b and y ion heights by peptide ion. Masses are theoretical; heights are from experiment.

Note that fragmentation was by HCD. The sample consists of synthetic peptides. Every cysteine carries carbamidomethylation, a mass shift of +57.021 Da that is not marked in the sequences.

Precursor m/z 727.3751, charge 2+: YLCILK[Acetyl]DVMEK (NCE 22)
147.113	7	y1
276.155	10	y2
277.155	27	b2
407.196	14	y3
437.185	38	b3
506.264	6	y4
550.269	18	b4
589.301	100	y9 2+
589.801	11	b9 2+
621.291	22	y5
645.843	11	y10 2+
663.353	15	b5
791.397	36	y6
833.459	11	b6
904.481	48	y7
948.486	5	b7
1017.565	33	y8
1047.554	11	b8
1177.596	55	y9
1178.595	14	b9
1290.680	2	y10
1307.637	8	b10

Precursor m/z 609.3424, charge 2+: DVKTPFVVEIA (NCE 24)
203.139	44	y2
215.103	11	b2
332.182	13	y3
343.198	3	b3
394.221	9	b7 2+
431.250	6	y4
443.755	55	b8 2+
508.277	100	b9 2+
564.819	15	b10 2+
688.366	5	b6
774.440	2	y7
787.435	30	b7
875.487	2	y8
886.503	20	b8
1003.582	4	y9
1015.546	69	b9

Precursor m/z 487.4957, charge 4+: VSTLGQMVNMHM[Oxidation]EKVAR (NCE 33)
175.119	46	y1
187.108	43	b2
246.156	22	y2
345.224	19	y3
375.202	7	y6 2+
443.732	68	y7 2+
473.319	23	y4
509.252	37	y8 2+
553.942	5	y14 3+
566.273	99	y9 2+
586.320	6	b6
602.362	30	y5
615.808	80	y10 2+
673.307	7	b12 2+
681.328	88	y11 2+
737.828	5	b13 2+
745.357	13	y12 2+
749.397	32	y6
773.868	100	y13 2+
830.410	20	y14 2+
886.456	35	y7
1017.497	15	y8
1131.540	21	y9

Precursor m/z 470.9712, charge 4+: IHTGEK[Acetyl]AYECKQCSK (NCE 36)
147.113	19	y1
234.145	17	y2
251.150	100	b2
352.198	29	b3
354.687	7	b6 2+
368.160	2	y8 3+
394.175	37	y3
405.683	38	y6 2+
409.219	8	b4
470.205	14	y7 2+
522.234	27	y4
538.262	30	b5
551.736	55	y8 2+
587.255	38	y9 2+
650.329	26	y5
672.308	5	y10 2+
708.367	15	b6
779.405	3	b7
810.360	51	y6
939.402	36	y7
1102.466	7	y8

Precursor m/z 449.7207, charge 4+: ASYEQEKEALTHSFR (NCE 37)
159.076	32	b2
175.119	45	y1
273.643	44	y4 2+
322.187	17	y2
324.167	20	y5 2+
380.709	4	y6 2+
409.219	100	y3
416.227	11	y7 2+
480.749	7	y8 2+
544.796	19	y9 2+
546.278	93	y4
546.602	4	y13 3+
609.317	5	y10 2+
647.326	100	y5
673.347	5	y11 2+
737.868	10	y12 2+
760.410	36	y6
831.447	59	y7
960.490	50	y8
965.421	5	b8
1088.585	15	y9
1217.627	9	y10